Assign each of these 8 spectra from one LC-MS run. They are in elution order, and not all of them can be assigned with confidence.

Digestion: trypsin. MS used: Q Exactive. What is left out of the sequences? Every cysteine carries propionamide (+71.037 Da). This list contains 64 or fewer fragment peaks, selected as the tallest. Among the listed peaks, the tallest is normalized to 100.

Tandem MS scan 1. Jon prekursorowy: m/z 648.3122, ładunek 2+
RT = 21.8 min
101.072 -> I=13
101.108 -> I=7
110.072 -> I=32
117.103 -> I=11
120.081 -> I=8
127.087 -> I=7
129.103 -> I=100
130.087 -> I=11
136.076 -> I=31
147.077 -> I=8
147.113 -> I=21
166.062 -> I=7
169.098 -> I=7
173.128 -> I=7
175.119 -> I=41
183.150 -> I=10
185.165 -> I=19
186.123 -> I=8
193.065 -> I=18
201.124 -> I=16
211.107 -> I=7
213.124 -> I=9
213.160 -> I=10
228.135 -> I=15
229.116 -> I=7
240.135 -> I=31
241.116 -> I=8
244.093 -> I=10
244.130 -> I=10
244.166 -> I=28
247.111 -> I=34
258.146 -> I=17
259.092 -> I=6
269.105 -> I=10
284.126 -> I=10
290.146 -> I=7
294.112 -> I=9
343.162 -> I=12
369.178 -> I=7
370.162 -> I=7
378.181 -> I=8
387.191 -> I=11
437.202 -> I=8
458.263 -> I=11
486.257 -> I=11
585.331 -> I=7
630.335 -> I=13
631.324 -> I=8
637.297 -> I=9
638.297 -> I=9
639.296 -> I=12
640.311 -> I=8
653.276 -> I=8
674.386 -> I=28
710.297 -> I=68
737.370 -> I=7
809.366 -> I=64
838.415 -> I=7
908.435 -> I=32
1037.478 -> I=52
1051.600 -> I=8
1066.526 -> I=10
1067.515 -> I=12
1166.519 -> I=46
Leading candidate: KEEVVGSEMMR with an M+1 precursor (99%)
Calculated mass: 1293.6057 Da
Explained intensity: 43%
Cleavages seen: 8 of 10
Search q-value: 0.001
Ions assigned:
101.072 -> I=13 ?
101.108 -> I=7 a1
110.072 -> I=32 ?
117.103 -> I=11 ?
120.081 -> I=8 ?
127.087 -> I=7 ?
129.103 -> I=100 ?
130.087 -> I=11 ?
136.076 -> I=31 ?
147.077 -> I=8 ?
147.113 -> I=21 ?
166.062 -> I=7 ?
169.098 -> I=7 ?
173.128 -> I=7 ?
175.119 -> I=41 y1
183.150 -> I=10 ?
185.165 -> I=19 ?
186.123 -> I=8 ?
193.065 -> I=18 ?
201.124 -> I=16 ?
211.107 -> I=7 ?
213.124 -> I=9 ?
213.160 -> I=10 ?
228.135 -> I=15 ?
229.116 -> I=7 ?
240.135 -> I=31 b2-18
241.116 -> I=8 b2-17
244.093 -> I=10 ?
244.130 -> I=10 VGS internal
244.166 -> I=28 ?
247.111 -> I=34 ?
258.146 -> I=17 b2
259.092 -> I=6 EE internal
269.105 -> I=10 ?
284.126 -> I=10 ?
290.146 -> I=7 ?
294.112 -> I=9 ?
343.162 -> I=12 ?
369.178 -> I=7 b3-18
370.162 -> I=7 b3-17
378.181 -> I=8 ?
387.191 -> I=11 b3
437.202 -> I=8 y3
458.263 -> I=11 a4
486.257 -> I=11 b4
585.331 -> I=7 b5
630.335 -> I=13 ?
631.324 -> I=8 ?
637.297 -> I=9 ?
638.297 -> I=9 ?
639.296 -> I=12 parent-17^2+
640.311 -> I=8 ?
653.276 -> I=8 y5
674.386 -> I=28 ?
710.297 -> I=68 y6
737.370 -> I=7 ?
809.366 -> I=64 y7
838.415 -> I=7 ?
908.435 -> I=32 y8
1037.478 -> I=52 y9
1051.600 -> I=8 ?
1066.526 -> I=10 ?
1067.515 -> I=12 ?
1166.519 -> I=46 y10

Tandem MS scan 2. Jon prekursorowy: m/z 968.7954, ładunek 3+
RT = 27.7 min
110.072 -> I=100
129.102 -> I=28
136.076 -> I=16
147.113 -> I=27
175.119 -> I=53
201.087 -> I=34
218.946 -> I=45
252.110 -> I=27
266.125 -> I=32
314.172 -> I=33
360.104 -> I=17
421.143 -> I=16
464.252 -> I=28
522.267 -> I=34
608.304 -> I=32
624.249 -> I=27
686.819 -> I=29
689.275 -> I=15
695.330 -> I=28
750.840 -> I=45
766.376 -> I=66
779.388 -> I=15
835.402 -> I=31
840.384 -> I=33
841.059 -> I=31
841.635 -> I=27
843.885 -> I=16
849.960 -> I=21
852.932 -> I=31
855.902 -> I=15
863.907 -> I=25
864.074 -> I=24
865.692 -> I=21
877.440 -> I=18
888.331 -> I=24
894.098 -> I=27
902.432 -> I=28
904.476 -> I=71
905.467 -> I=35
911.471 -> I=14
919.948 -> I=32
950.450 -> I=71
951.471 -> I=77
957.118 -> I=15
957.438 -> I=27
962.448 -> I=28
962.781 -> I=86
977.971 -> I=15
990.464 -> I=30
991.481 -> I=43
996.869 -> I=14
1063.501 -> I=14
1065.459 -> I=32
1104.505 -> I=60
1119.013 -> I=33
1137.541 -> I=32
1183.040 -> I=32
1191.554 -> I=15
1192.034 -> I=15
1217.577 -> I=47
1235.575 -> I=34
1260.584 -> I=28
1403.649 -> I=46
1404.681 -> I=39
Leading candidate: EALAHQQGDDLGHQWLNSHSAGSGPYK with an M+1 precursor (99%)
Calculated mass: 2902.3383 Da
Explained intensity: 54%
Cleavages seen: 17 of 26
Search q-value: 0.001
Ions assigned:
110.072 -> I=100 imm. H
129.102 -> I=28 y1-18
136.076 -> I=16 imm. Y
147.113 -> I=27 y1
175.119 -> I=53 ?
201.087 -> I=34 b2
218.946 -> I=45 ?
252.110 -> I=27 ?
266.125 -> I=32 HQ internal
314.172 -> I=33 b3
360.104 -> I=17 ?
421.143 -> I=16 ?
464.252 -> I=28 y4
522.267 -> I=34 b5
608.304 -> I=32 y6
624.249 -> I=27 ?
686.819 -> I=29 b13^2+
689.275 -> I=15 ?
695.330 -> I=28 ?
750.840 -> I=45 b14^2+
766.376 -> I=66 y8
779.388 -> I=15 ?
835.402 -> I=31 b8
840.384 -> I=33 ?
841.059 -> I=31 ?
841.635 -> I=27 ?
843.885 -> I=16 b15^2+
849.960 -> I=21 ?
852.932 -> I=31 ?
855.902 -> I=15 ?
863.907 -> I=25 ?
864.074 -> I=24 ?
865.692 -> I=21 ?
877.440 -> I=18 ?
888.331 -> I=24 ?
894.098 -> I=27 ?
902.432 -> I=28 ?
904.476 -> I=71 ?
905.467 -> I=35 ?
911.471 -> I=14 ?
919.948 -> I=32 y17^2+
950.450 -> I=71 b9
951.471 -> I=77 ?
957.118 -> I=15 ?
957.438 -> I=27 b17^2+
962.448 -> I=28 parent-18^3+
962.781 -> I=86 parent-17^3+
977.971 -> I=15 ?
990.464 -> I=30 y10
991.481 -> I=43 ?
996.869 -> I=14 ?
1063.501 -> I=14 y20^2+
1065.459 -> I=32 b10
1104.505 -> I=60 y11
1119.013 -> I=33 y21-17^2+
1137.541 -> I=32 ?
1183.040 -> I=32 y22-17^2+
1191.554 -> I=15 y22^2+
1192.034 -> I=15 ?
1217.577 -> I=47 y12
1235.575 -> I=34 b12
1260.584 -> I=28 ?
1403.649 -> I=46 y13
1404.681 -> I=39 ?

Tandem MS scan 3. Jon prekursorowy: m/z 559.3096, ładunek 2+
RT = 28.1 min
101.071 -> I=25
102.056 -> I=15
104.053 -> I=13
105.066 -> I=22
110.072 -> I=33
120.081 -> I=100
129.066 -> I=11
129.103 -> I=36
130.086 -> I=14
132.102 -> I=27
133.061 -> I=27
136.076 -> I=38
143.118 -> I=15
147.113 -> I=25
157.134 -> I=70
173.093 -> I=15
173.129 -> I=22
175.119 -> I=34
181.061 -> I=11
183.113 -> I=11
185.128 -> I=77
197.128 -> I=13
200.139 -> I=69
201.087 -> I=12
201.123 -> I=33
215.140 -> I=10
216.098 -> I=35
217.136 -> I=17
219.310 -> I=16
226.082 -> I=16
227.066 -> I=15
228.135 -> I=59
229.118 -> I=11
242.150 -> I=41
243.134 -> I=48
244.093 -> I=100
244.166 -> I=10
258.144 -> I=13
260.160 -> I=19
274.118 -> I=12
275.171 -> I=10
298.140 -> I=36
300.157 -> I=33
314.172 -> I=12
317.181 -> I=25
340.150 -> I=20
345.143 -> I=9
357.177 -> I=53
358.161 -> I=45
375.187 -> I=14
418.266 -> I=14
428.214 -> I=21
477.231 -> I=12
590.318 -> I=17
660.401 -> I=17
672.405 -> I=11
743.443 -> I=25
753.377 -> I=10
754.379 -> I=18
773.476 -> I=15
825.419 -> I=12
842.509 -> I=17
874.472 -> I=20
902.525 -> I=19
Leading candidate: SQELLETGIK (75%)
Ions assigned:
101.071 -> I=25 imm. Q
102.056 -> I=15 imm. E
104.053 -> I=13 ?
105.066 -> I=22 ?
110.072 -> I=33 ?
120.081 -> I=100 ?
129.066 -> I=11 ?
129.103 -> I=36 y1-18
130.086 -> I=14 y1-17
132.102 -> I=27 ?
133.061 -> I=27 ?
136.076 -> I=38 ?
143.118 -> I=15 ?
147.113 -> I=25 y1
157.134 -> I=70 ?
173.093 -> I=15 ?
173.129 -> I=22 ?
175.119 -> I=34 ?
181.061 -> I=11 ?
183.113 -> I=11 ?
185.128 -> I=77 ?
197.128 -> I=13 ?
200.139 -> I=69 ?
201.087 -> I=12 ?
201.123 -> I=33 ?
215.140 -> I=10 ?
216.098 -> I=35 b2
217.136 -> I=17 ?
219.310 -> I=16 ?
226.082 -> I=16 ?
227.066 -> I=15 ?
228.135 -> I=59 ?
229.118 -> I=11 ?
242.150 -> I=41 ?
243.134 -> I=48 ?
244.093 -> I=100 ?
244.166 -> I=10 ?
258.144 -> I=13 ?
260.160 -> I=19 ?
274.118 -> I=12 ?
275.171 -> I=10 ?
298.140 -> I=36 ?
300.157 -> I=33 ?
314.172 -> I=12 ?
317.181 -> I=25 ?
340.150 -> I=20 ?
345.143 -> I=9 b3
357.177 -> I=53 ?
358.161 -> I=45 ?
375.187 -> I=14 ?
418.266 -> I=14 y4
428.214 -> I=21 ?
477.231 -> I=12 ?
590.318 -> I=17 ?
660.401 -> I=17 y6
672.405 -> I=11 ?
743.443 -> I=25 ?
753.377 -> I=10 ?
754.379 -> I=18 ?
773.476 -> I=15 y7
825.419 -> I=12 ?
842.509 -> I=17 ?
874.472 -> I=20 ?
902.525 -> I=19 y8

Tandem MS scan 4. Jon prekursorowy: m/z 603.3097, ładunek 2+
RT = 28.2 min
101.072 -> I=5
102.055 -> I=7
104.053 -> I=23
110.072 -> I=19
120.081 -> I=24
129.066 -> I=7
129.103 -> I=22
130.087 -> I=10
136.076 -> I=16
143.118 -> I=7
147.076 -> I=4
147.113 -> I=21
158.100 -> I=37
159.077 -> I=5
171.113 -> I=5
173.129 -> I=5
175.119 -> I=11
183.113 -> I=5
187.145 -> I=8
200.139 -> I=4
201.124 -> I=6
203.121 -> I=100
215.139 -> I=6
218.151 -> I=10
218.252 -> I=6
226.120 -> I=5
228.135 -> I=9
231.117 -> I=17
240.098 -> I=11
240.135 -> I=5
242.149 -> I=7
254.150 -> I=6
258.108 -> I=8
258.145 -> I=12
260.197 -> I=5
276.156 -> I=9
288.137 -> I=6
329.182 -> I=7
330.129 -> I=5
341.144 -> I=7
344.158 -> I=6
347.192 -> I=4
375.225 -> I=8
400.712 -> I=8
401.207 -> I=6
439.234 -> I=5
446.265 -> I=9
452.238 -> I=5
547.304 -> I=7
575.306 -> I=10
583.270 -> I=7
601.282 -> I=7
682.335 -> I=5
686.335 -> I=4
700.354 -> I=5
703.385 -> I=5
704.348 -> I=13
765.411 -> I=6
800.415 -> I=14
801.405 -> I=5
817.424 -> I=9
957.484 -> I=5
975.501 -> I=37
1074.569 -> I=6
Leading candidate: MVGTIEEAVEK (99%)
Calculated mass: 1204.6009 Da
Explained intensity: 53%
Cleavages seen: 10 of 10
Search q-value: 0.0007
Ions assigned:
101.072 -> I=5 ?
102.055 -> I=7 imm. E
104.053 -> I=23 imm. M
110.072 -> I=19 ?
120.081 -> I=24 ?
129.066 -> I=7 ?
129.103 -> I=22 y1-18
130.087 -> I=10 y1-17
136.076 -> I=16 ?
143.118 -> I=7 AV-28 internal
147.076 -> I=4 ?
147.113 -> I=21 y1
158.100 -> I=37 ?
159.077 -> I=5 GT internal
171.113 -> I=5 AV internal
173.129 -> I=5 ?
175.119 -> I=11 ?
183.113 -> I=5 ?
187.145 -> I=8 TI-28 internal
200.139 -> I=4 ?
201.124 -> I=6 ?
203.121 -> I=100 a2
215.139 -> I=6 TI internal
218.151 -> I=10 ?
218.252 -> I=6 ?
226.120 -> I=5 ?
228.135 -> I=9 ?
231.117 -> I=17 b2
240.098 -> I=11 ?
240.135 -> I=5 ?
242.149 -> I=7 ?
254.150 -> I=6 ?
258.108 -> I=8 ?
258.145 -> I=12 y2-18
260.197 -> I=5 ?
276.156 -> I=9 y2
288.137 -> I=6 b3
329.182 -> I=7 ?
330.129 -> I=5 EEA internal
341.144 -> I=7 ?
344.158 -> I=6 ?
347.192 -> I=4 ?
375.225 -> I=8 y3
400.712 -> I=8 ?
401.207 -> I=6 ?
439.234 -> I=5 ?
446.265 -> I=9 y4
452.238 -> I=5 ?
547.304 -> I=7 ?
575.306 -> I=10 y5
583.270 -> I=7 ?
601.282 -> I=7 ?
682.335 -> I=5 ?
686.335 -> I=4 y6-18
700.354 -> I=5 ?
703.385 -> I=5 ?
704.348 -> I=13 y6
765.411 -> I=6 ?
800.415 -> I=14 ?
801.405 -> I=5 ?
817.424 -> I=9 y7
957.484 -> I=5 y9-18
975.501 -> I=37 y9
1074.569 -> I=6 y10

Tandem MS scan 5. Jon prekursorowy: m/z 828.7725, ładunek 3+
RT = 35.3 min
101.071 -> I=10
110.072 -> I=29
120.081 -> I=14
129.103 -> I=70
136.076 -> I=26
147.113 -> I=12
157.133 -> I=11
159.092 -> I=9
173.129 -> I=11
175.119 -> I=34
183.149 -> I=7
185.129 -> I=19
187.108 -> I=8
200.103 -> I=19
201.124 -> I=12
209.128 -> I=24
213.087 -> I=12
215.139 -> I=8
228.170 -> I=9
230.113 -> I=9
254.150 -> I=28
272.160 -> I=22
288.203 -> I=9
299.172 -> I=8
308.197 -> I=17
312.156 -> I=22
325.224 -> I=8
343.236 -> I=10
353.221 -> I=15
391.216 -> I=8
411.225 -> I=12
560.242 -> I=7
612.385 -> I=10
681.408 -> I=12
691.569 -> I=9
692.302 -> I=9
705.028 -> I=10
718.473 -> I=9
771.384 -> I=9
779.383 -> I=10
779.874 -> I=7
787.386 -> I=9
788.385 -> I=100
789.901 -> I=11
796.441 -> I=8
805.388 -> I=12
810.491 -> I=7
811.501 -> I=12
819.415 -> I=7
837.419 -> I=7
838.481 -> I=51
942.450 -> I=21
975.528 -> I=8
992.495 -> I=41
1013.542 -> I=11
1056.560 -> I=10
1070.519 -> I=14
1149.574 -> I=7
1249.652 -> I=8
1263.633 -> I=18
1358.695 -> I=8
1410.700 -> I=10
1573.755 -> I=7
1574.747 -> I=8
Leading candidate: IASVKPDVVYFGGCHPEAGPLVR with an M+2 precursor (99%)
Calculated mass: 2481.2839 Da
Explained intensity: 39%
Cleavages seen: 9 of 22
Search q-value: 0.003
Ions assigned:
101.071 -> I=10 ?
110.072 -> I=29 imm. H
120.081 -> I=14 imm. F
129.103 -> I=70 ?
136.076 -> I=26 imm. Y
147.113 -> I=12 ?
157.133 -> I=11 a2
159.092 -> I=9 ?
173.129 -> I=11 ?
175.119 -> I=34 y1
183.149 -> I=7 ?
185.129 -> I=19 b2
187.108 -> I=8 ?
200.103 -> I=19 ?
201.124 -> I=12 ?
209.128 -> I=24 ?
213.087 -> I=12 ?
215.139 -> I=8 ?
228.170 -> I=9 ?
230.113 -> I=9 ?
254.150 -> I=28 b3-18
272.160 -> I=22 b3
288.203 -> I=9 ?
299.172 -> I=8 ?
308.197 -> I=17 ?
312.156 -> I=22 PDV internal
325.224 -> I=8 VKP internal
343.236 -> I=10 ?
353.221 -> I=15 b4-18
391.216 -> I=8 ?
411.225 -> I=12 y8-17^2+
560.242 -> I=7 ?
612.385 -> I=10 y6
681.408 -> I=12 ?
691.569 -> I=9 ?
692.302 -> I=9 ?
705.028 -> I=10 ?
718.473 -> I=9 ?
771.384 -> I=9 ?
779.383 -> I=10 ?
779.874 -> I=7 ?
787.386 -> I=9 y14^2+
788.385 -> I=100 ?
789.901 -> I=11 ?
796.441 -> I=8 ?
805.388 -> I=12 ?
810.491 -> I=7 ?
811.501 -> I=12 ?
819.415 -> I=7 ?
837.419 -> I=7 ?
838.481 -> I=51 y8
942.450 -> I=21 ?
975.528 -> I=8 ?
992.495 -> I=41 y18^2+
1013.542 -> I=11 ?
1056.560 -> I=10 ?
1070.519 -> I=14 ?
1149.574 -> I=7 ?
1249.652 -> I=8 ?
1263.633 -> I=18 y12
1358.695 -> I=8 ?
1410.700 -> I=10 y13
1573.755 -> I=7 y14
1574.747 -> I=8 y14 isotope

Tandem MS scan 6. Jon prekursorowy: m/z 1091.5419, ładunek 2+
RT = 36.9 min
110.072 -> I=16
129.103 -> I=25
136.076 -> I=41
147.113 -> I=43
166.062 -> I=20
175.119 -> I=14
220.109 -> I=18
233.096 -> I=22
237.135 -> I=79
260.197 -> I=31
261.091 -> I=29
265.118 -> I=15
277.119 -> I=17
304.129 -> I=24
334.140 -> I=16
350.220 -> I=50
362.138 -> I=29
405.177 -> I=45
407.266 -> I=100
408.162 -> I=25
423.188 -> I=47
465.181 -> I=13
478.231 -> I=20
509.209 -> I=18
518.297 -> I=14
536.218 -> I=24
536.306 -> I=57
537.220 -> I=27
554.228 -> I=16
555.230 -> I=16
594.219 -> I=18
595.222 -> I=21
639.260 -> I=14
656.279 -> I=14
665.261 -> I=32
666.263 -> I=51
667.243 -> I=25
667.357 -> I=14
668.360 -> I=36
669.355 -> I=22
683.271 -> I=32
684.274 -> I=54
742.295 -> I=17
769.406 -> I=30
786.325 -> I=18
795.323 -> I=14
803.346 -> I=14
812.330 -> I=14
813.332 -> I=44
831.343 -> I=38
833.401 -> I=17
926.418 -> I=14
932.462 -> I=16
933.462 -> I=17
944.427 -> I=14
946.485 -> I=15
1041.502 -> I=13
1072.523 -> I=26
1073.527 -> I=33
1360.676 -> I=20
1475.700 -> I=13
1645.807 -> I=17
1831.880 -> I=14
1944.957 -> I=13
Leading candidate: VHLADGLDSNNVLSEEAIER with an M+1 precursor (90%)
Calculated mass: 2180.0709 Da
Explained intensity: 17%
Cleavages seen: 9 of 19
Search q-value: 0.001
Ions assigned:
110.072 -> I=16 imm. H
129.103 -> I=25 ?
136.076 -> I=41 ?
147.113 -> I=43 ?
166.062 -> I=20 ?
175.119 -> I=14 y1
220.109 -> I=18 ?
233.096 -> I=22 ?
237.135 -> I=79 b2
260.197 -> I=31 ?
261.091 -> I=29 ?
265.118 -> I=15 ?
277.119 -> I=17 ?
304.129 -> I=24 ?
334.140 -> I=16 ?
350.220 -> I=50 b3
362.138 -> I=29 ?
405.177 -> I=45 ?
407.266 -> I=100 ?
408.162 -> I=25 ?
423.188 -> I=47 ?
465.181 -> I=13 ?
478.231 -> I=20 ?
509.209 -> I=18 ?
518.297 -> I=14 ?
536.218 -> I=24 ?
536.306 -> I=57 ?
537.220 -> I=27 ?
554.228 -> I=16 ?
555.230 -> I=16 ?
594.219 -> I=18 ?
595.222 -> I=21 ?
639.260 -> I=14 ?
656.279 -> I=14 ?
665.261 -> I=32 ?
666.263 -> I=51 ?
667.243 -> I=25 ?
667.357 -> I=14 ?
668.360 -> I=36 ?
669.355 -> I=22 ?
683.271 -> I=32 ?
684.274 -> I=54 ?
742.295 -> I=17 ?
769.406 -> I=30 ?
786.325 -> I=18 ?
795.323 -> I=14 ?
803.346 -> I=14 ?
812.330 -> I=14 ?
813.332 -> I=44 ?
831.343 -> I=38 ?
833.401 -> I=17 y7
926.418 -> I=14 ?
932.462 -> I=16 ?
933.462 -> I=17 ?
944.427 -> I=14 ?
946.485 -> I=15 y8
1041.502 -> I=13 y19^2+
1072.523 -> I=26 ?
1073.527 -> I=33 ?
1360.676 -> I=20 y12
1475.700 -> I=13 y13
1645.807 -> I=17 y15
1831.880 -> I=14 y17
1944.957 -> I=13 y18

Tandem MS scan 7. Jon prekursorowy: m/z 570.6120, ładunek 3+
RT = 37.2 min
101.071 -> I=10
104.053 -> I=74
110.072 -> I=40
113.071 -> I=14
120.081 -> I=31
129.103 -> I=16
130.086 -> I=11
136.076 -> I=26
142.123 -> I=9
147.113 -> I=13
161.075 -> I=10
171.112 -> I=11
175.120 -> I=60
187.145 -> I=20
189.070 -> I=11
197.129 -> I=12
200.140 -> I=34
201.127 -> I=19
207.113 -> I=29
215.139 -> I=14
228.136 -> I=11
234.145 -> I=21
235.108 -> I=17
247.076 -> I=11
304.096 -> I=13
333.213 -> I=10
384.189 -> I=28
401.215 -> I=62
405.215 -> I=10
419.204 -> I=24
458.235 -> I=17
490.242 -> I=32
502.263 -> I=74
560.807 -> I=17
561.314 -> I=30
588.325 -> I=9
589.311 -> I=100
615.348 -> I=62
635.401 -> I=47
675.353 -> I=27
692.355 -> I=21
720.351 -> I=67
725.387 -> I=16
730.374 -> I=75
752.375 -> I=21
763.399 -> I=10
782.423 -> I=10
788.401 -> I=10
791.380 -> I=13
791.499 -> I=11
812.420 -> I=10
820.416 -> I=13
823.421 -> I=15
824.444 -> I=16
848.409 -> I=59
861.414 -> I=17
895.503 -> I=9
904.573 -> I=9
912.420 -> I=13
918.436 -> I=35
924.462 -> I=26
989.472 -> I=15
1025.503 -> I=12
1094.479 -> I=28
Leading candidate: RFDAVMAGMDITPER with an M+1 precursor (99%)
Calculated mass: 1707.8073 Da
Explained intensity: 62%
Cleavages seen: 11 of 14
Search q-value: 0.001
Ions assigned:
101.071 -> I=10 ?
104.053 -> I=74 imm. M
110.072 -> I=40 ?
113.071 -> I=14 ?
120.081 -> I=31 imm. F
129.103 -> I=16 ?
130.086 -> I=11 ?
136.076 -> I=26 ?
142.123 -> I=9 ?
147.113 -> I=13 ?
161.075 -> I=10 GM-28 internal
171.112 -> I=11 AV internal
175.120 -> I=60 y1
187.145 -> I=20 IT-28 internal
189.070 -> I=11 GM internal
197.129 -> I=12 IT-18 internal
200.140 -> I=34 ?
201.127 -> I=19 ?
207.113 -> I=29 ?
215.139 -> I=14 IT internal
228.136 -> I=11 ?
234.145 -> I=21 ?
235.108 -> I=17 ?
247.076 -> I=11 MD internal
304.096 -> I=13 GMD internal
333.213 -> I=10 ?
384.189 -> I=28 y3-17
401.215 -> I=62 y3
405.215 -> I=10 ?
419.204 -> I=24 b3
458.235 -> I=17 ?
490.242 -> I=32 b4
502.263 -> I=74 y4
560.807 -> I=17 ?
561.314 -> I=30 a5
588.325 -> I=9 ?
589.311 -> I=100 b5
615.348 -> I=62 y5
635.401 -> I=47 ?
675.353 -> I=27 ?
692.355 -> I=21 a6
720.351 -> I=67 b6
725.387 -> I=16 ?
730.374 -> I=75 y6
752.375 -> I=21 ?
763.399 -> I=10 ?
782.423 -> I=10 ?
788.401 -> I=10 ?
791.380 -> I=13 ?
791.499 -> I=11 ?
812.420 -> I=10 ?
820.416 -> I=13 a8
823.421 -> I=15 ?
824.444 -> I=16 ?
848.409 -> I=59 b8
861.414 -> I=17 y7
895.503 -> I=9 ?
904.573 -> I=9 ?
912.420 -> I=13 ?
918.436 -> I=35 y8
924.462 -> I=26 ?
989.472 -> I=15 y9
1025.503 -> I=12 ?
1094.479 -> I=28 b10

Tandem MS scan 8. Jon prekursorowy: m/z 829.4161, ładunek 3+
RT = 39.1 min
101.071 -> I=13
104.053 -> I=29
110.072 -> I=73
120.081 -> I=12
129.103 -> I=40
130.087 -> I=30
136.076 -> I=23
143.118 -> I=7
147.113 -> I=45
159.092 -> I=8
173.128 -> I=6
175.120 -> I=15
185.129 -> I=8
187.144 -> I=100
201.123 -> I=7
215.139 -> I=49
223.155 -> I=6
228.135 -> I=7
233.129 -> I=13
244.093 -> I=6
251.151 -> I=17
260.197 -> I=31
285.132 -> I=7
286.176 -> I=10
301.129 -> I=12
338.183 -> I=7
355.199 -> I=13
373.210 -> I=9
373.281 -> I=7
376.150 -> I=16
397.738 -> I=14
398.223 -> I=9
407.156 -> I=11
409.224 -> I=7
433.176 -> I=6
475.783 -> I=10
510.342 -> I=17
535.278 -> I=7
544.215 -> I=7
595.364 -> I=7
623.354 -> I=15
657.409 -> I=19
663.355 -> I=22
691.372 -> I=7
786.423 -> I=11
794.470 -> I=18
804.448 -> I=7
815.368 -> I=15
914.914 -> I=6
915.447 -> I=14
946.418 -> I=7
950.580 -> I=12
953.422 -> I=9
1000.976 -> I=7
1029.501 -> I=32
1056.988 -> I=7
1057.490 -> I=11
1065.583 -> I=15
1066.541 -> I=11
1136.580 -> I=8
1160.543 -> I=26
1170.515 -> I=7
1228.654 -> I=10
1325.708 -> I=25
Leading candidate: TLASLHYENMPYDGVHFHILK with an M+1 precursor (99%)
Calculated mass: 2484.2260 Da
Explained intensity: 82%
Cleavages seen: 16 of 20
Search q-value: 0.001
Ions assigned:
101.071 -> I=13 ?
104.053 -> I=29 imm. M
110.072 -> I=73 imm. H
120.081 -> I=12 imm. F
129.103 -> I=40 y1-18
130.087 -> I=30 y1-17
136.076 -> I=23 imm. Y
143.118 -> I=7 ?
147.113 -> I=45 y1
159.092 -> I=8 ?
173.128 -> I=6 SL-28 internal
175.120 -> I=15 ?
185.129 -> I=8 LA internal
187.144 -> I=100 y3^2+
201.123 -> I=7 SL internal
215.139 -> I=49 b2
223.155 -> I=6 LH-28 internal
228.135 -> I=7 ?
233.129 -> I=13 ?
244.093 -> I=6 EN internal
251.151 -> I=17 LH internal
260.197 -> I=31 y2
285.132 -> I=7 HF internal
286.176 -> I=10 b3
301.129 -> I=12 HY internal
338.183 -> I=7 SLH internal
355.199 -> I=13 b4-18
373.210 -> I=9 b4
373.281 -> I=7 y3
376.150 -> I=16 PYD internal
397.738 -> I=14 y6^2+
398.223 -> I=9 ?
407.156 -> I=11 YEN internal
409.224 -> I=7 ?
433.176 -> I=6 PYDG internal
475.783 -> I=10 y8^2+
510.342 -> I=17 y4
535.278 -> I=7 HFHI internal
544.215 -> I=7 HYEN internal
595.364 -> I=7 ?
623.354 -> I=15 b6
657.409 -> I=19 y5
663.355 -> I=22 y11^2+
691.372 -> I=7 ?
786.423 -> I=11 b7
794.470 -> I=18 y6
804.448 -> I=7 ?
815.368 -> I=15 ?
914.914 -> I=6 b16^2+
915.447 -> I=14 ?
946.418 -> I=7 ?
950.580 -> I=12 ?
953.422 -> I=9 ?
1000.976 -> I=7 ?
1029.501 -> I=32 b9
1056.988 -> I=7 b18^2+
1057.490 -> I=11 b18^2+ isotope
1065.583 -> I=15 y9
1066.541 -> I=11 ?
1136.580 -> I=8 ?
1160.543 -> I=26 b10
1170.515 -> I=7 ?
1228.654 -> I=10 y10
1325.708 -> I=25 y11